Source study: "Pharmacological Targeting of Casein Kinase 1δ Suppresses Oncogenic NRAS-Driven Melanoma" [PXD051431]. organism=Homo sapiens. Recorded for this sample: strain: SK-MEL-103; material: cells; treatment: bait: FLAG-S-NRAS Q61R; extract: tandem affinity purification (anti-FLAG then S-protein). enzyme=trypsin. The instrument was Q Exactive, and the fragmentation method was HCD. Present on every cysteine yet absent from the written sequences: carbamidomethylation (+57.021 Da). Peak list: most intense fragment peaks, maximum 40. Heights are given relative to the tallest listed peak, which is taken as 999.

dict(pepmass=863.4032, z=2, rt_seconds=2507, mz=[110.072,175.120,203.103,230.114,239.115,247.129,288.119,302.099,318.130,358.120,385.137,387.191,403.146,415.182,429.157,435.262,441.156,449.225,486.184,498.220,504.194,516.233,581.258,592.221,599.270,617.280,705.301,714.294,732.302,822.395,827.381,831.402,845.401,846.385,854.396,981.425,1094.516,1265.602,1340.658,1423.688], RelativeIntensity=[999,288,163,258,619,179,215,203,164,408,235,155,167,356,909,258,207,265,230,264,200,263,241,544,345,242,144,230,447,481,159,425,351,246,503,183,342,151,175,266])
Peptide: HTM(ox)FVLEQEEYQR
Estimated confidence: 75%
Competing matches: none
Precursor neutral mass: 1724.792 Da
What each peak is: 110.07: immonium H | 175.12: y1 | 239.12: b2 | 831.40: parent-CH4SO 2+ | 854.40: parent-H2O 2+ | 981.43: y7 | 1094.52: y8 | 1340.66: y10 | 1423.69: y11-CH4SO